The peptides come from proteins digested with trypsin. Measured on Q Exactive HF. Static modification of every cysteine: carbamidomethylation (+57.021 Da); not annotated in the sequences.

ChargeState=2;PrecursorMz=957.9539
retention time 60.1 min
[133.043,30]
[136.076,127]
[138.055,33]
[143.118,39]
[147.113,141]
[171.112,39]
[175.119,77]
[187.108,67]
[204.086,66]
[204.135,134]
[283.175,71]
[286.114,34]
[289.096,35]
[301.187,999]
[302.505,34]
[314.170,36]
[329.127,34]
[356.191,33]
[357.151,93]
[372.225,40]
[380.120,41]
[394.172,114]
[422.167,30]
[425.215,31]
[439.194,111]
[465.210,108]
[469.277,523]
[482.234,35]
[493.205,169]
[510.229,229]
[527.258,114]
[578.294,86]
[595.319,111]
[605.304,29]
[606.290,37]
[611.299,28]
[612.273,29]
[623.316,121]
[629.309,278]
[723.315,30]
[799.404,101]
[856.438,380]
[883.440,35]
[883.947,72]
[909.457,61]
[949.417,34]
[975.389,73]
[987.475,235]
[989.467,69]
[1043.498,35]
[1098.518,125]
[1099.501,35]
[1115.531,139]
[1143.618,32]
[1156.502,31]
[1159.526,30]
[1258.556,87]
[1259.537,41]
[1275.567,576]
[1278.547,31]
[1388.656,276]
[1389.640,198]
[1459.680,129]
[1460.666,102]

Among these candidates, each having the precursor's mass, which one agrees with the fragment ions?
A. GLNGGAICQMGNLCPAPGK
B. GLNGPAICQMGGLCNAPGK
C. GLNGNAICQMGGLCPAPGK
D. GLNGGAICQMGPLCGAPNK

It is C, GLNGNAICQMGGLCPAPGK. b and y ions matched in the spectrum: 8 for A, 7 for B, 15 for C and 4 for D.

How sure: 99%
Interpreted peaks: y1 +K = 147.113 | y2 +G = 204.135 | y3 +P = 301.187 | y4 +A = 372.225 | y5 +P = 469.277 | y6 +C = 629.309 | y8 +GL = 799.404 | y9 +G = 856.438 | y10 +M = 987.475 | y11 +Q = 1115.531 | y12 +C = 1275.567 | y13 +I = 1388.656 | y14 +A = 1459.680 | b2 +GL = 171.112 | b6 = 527.258 | y2-NH3 = 187.108 | y3-H2O = 283.175 | y6-NH3 = 612.273 | y11-NH3 = 1098.518 | b5-NH3 = 439.194 | b6-NH3 = 510.229 | b7-NH3 = 623.316 | b12-NH3 = 1156.502 | a2 = 143.118 | int(NGN) = 286.114 | int(CQ) = 289.096 | int(CPA) = 329.127 | int(GNAI) = 356.191 | int(NGNA) = 357.151 | imm. C(cam) = 133.043